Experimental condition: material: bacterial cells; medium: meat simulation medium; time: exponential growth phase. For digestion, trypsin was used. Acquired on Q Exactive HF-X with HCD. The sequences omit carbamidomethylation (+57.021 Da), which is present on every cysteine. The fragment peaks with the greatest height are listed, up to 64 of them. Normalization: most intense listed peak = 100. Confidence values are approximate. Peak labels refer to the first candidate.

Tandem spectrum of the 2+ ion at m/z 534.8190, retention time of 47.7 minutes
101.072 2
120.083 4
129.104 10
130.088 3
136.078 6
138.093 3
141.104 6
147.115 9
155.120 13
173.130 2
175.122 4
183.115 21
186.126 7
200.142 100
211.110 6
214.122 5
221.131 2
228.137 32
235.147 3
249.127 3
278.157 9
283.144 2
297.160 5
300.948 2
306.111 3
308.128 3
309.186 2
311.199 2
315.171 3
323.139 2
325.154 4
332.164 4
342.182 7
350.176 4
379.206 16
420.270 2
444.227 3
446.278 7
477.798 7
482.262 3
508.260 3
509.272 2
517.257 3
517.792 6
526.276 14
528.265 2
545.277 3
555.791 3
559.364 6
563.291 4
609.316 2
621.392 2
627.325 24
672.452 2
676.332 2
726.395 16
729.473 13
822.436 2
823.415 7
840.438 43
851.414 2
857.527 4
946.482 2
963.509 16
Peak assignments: 175.122 y1 +R; 446.278 y4 +SAL; 559.364 y5 +I; 672.452 y6 +L; 729.473 y7 +G; 857.527 y8 +Q; 477.798 y9 2+ +P; 323.139 b3-NH3; 101.072 Imm-Q
Possible peptides:
1) NPQGLISALR, probability 0.90
PTMs: none
Formula: C46H81N15O14
Theoretical neutral mass: 1067.6087 Da
Mass error: +13.7 ppm
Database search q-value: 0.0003
Source protein: Protease HtpX homolog (htpX, A0AAW9JVF6)
Location: 239-248
Neutral mass: 1067.623 Da
Likely co-fragmented peptide: NLNVTFTMK (2+), giving 147.115 y1; 228.137 b2; 278.157 y2; 342.182 b3; 379.206 y3; 526.276 y4; 627.325 y5; 726.395 y6; 840.438 y7